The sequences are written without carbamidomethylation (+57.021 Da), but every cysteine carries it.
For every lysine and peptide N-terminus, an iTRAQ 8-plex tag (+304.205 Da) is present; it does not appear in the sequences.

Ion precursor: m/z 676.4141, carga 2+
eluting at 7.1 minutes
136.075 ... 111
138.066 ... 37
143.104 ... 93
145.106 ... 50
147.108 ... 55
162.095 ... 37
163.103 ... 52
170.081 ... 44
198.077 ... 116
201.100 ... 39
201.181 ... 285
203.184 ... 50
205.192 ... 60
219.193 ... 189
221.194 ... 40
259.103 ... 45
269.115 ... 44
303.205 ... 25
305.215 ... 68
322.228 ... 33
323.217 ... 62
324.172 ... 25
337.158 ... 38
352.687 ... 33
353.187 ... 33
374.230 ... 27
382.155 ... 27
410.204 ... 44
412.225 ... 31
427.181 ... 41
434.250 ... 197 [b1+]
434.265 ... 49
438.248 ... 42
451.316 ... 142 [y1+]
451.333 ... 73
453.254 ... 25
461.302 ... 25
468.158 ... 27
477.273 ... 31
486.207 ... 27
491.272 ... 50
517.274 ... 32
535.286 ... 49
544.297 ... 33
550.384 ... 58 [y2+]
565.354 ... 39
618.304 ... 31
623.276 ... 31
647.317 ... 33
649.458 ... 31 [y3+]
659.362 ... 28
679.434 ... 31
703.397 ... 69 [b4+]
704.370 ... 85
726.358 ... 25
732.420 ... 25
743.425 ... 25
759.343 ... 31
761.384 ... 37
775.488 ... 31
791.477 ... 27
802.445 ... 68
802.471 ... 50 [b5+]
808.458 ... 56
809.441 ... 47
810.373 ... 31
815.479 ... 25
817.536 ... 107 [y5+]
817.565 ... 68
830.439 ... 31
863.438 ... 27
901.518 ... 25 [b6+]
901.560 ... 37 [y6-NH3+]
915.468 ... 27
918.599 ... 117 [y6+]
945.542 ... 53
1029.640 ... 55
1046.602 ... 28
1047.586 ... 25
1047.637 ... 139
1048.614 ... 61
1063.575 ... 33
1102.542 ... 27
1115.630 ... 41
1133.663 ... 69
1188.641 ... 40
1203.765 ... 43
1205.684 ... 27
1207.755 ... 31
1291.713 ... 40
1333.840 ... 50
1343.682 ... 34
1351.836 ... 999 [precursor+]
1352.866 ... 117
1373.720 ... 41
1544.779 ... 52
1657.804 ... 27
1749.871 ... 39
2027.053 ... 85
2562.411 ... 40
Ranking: {"ETPAVVK": "90%"}
Chemical formula: C47[13C]14H106N14[15N]2O17; Theoretical neutral mass: 1350.8332 Da; Precursor error: -14.5 ppm; Intensity explained: 30%; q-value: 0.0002

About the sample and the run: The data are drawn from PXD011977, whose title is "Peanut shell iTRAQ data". The origin of the sample is Arachis hypogaea. The proteins underwent trypsin digestion. Mass spectrometer used: TripleTOF 5600.